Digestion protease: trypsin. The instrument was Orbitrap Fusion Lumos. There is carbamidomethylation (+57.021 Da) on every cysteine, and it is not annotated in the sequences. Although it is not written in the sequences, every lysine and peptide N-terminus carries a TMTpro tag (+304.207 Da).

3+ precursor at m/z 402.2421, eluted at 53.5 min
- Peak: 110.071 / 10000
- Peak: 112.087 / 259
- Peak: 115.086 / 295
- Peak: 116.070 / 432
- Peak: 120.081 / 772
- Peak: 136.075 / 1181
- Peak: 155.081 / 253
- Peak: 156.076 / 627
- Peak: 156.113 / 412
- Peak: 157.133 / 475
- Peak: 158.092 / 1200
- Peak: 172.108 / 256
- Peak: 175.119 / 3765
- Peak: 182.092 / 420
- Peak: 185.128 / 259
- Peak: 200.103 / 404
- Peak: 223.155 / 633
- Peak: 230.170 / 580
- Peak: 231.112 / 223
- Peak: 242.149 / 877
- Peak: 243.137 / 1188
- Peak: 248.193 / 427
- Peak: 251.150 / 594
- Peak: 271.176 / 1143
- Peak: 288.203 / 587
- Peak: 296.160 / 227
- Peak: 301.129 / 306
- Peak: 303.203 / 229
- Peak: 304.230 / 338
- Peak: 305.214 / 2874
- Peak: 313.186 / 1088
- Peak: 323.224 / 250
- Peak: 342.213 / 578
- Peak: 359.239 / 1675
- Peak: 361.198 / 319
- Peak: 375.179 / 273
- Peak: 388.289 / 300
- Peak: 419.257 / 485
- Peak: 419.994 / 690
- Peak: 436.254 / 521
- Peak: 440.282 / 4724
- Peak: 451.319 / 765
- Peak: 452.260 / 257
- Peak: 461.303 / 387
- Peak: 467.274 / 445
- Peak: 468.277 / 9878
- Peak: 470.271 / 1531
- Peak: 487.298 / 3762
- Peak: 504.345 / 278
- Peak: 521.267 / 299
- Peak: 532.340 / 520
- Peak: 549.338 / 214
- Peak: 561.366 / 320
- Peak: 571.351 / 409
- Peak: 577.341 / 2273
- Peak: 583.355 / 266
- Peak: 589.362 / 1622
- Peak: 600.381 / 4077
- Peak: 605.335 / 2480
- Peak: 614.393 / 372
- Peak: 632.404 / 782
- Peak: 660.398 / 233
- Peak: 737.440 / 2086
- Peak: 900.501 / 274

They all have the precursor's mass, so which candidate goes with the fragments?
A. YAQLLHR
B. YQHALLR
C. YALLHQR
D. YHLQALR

D. Totals of matched b and y ions: 3 for A, 4 for B, 3 for C and 8 for D.

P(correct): 99%
Peak identities:
ion	m/z
immonium H	110.071
immonium R-NH3	112.087
immonium Y	136.075
int AL-CO	157.133
y1-NH3	158.092
int QA-CO	172.108
y1	175.119
int AL	185.128
int QA	200.103
int HL-CO	223.155
int LQ	242.149
int HL	251.150
y2-NH3	271.176
y2	288.203
tag ion	305.214
int LQA	313.186
y3-NH3	342.213
y3	359.239
a1	440.282
b1	468.277
y4-NH3	470.271
y4	487.298
a2	577.341
y5-NH3	583.355
y5	600.381
b2	605.335
y6	737.440